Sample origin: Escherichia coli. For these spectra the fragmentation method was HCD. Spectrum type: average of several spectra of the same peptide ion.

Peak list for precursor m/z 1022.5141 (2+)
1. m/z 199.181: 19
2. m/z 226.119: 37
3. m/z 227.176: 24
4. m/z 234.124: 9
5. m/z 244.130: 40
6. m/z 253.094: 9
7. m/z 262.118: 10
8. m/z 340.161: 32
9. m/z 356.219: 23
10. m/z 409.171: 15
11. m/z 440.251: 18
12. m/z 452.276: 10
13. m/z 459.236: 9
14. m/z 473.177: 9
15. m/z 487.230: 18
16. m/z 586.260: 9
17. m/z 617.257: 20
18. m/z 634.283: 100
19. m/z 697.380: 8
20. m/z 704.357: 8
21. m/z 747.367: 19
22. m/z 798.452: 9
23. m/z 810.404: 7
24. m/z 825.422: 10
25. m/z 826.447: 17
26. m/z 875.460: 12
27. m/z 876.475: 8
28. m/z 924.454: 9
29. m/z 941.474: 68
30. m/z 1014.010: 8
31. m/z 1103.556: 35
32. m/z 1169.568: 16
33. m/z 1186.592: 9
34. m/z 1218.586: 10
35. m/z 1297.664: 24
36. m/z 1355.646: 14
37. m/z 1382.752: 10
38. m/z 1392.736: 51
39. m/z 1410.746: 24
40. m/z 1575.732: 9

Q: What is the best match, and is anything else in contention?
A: {"LLELGYHDPMKLPQNFE": "confident, 99%"}

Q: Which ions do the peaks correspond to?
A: 409.171: y3, 634.283: y5, 747.367: y6, 875.460: y7, 1103.556: y9, 1218.586: y10, 1355.646: y11, 1575.732: y13, 227.176: b2, 356.219: b3, 826.447: b7, 941.474: b8, 1169.568: b10, 1297.664: b11, 1410.746: b12, 617.257: y5-17, 1392.736: b12-18, 199.181: a2, 798.452: a7, 1382.752: a12, 1014.010: precursor-17^2, 226.119: int(PQ), 234.124: int(NF-28), 253.094: int(HD), 262.118: int(NF), 340.161: int(PQN), 473.177: int(GYHD), 487.230: int(PQNF), 876.475: y7 isotope

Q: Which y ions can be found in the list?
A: y3, y5, y6, y7, y9, y10, y11 and y13.

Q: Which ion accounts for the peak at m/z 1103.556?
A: What appears at m/z 1103.556 is y9, namely the last 9 residues (PMKLPQNFE), charge 1+.